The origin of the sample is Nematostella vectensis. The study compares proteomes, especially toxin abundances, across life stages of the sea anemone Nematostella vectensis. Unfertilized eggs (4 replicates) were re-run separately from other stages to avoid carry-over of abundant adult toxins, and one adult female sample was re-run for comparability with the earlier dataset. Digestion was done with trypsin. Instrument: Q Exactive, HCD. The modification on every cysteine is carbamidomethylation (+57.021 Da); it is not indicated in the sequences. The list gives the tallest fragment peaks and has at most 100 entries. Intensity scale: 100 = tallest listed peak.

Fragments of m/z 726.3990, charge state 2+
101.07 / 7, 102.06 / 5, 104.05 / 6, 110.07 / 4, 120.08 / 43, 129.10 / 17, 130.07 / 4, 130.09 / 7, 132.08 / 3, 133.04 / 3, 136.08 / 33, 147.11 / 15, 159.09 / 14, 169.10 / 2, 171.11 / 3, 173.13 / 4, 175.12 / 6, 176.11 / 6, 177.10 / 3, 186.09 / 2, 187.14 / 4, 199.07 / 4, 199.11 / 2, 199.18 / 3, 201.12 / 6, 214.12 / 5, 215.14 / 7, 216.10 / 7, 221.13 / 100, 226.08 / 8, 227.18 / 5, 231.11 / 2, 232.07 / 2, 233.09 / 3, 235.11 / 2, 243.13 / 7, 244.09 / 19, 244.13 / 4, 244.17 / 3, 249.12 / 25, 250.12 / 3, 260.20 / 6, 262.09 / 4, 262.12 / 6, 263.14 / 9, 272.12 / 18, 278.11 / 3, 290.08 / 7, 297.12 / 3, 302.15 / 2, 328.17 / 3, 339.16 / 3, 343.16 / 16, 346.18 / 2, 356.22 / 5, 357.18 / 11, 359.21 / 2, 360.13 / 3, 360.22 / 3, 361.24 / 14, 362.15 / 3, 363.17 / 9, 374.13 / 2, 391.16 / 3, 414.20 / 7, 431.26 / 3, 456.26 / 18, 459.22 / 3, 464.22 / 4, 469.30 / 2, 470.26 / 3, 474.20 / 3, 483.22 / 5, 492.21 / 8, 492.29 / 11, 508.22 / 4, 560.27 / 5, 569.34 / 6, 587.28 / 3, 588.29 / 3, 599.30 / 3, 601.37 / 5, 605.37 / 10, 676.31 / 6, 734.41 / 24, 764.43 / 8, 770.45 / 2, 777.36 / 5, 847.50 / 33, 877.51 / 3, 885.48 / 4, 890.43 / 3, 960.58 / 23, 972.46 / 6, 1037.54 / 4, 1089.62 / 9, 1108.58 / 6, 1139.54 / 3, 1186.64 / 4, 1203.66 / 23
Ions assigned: 147.11: y1 +K, 260.20: y2 +L, 361.24: y3 +T, 492.29: y4 +M, 605.37: y5 +L, 734.41: y6 +E, 847.50: y7 +I, 960.58: y8 +L, 1089.62: y9 +E, 1203.66: y10 +N, 249.12: b2 +TF, 363.17: b3 +N, 492.21: b4 +E, 129.10: y1-H2O, 130.09: y1-NH3, 1186.64: y10-NH3, 231.11: b2-H2O, 474.20: b4-H2O, 587.28: b5-H2O, 221.13: a2, 187.14: internal TL-CO, 199.18: internal LI-CO, 215.14: internal TL, 216.10: internal NE-CO, 226.08: internal NE-H2O, 227.18: internal LI, 233.09: internal MT, 243.13: internal EL, 244.09: internal NE, 262.12: internal FN, 328.17: internal LMT-H2O, 339.16: internal NEL-H2O, 346.18: internal LMT, 356.22: internal ELI, 357.18: internal NEL, 391.16: internal FNE, 469.30: internal LIEL, 470.26: internal NELI, 102.06: immonium E, 104.05: immonium M, 120.08: immonium F
Best candidate: TFNELIELMTLK (confidence 0.90)
Modifications: none
Chemical formula: C66H110N14O20S
Calculated monoisotopic mass: 1450.7742 Da
Explained intensity: 61%
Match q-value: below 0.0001
Protein match: Peptide-N(4)-(N-acetyl-beta-glucosaminyl)asparagine amidase (NEMVEDRAFT_v1g129845, A7SSF4)
Location: 412-423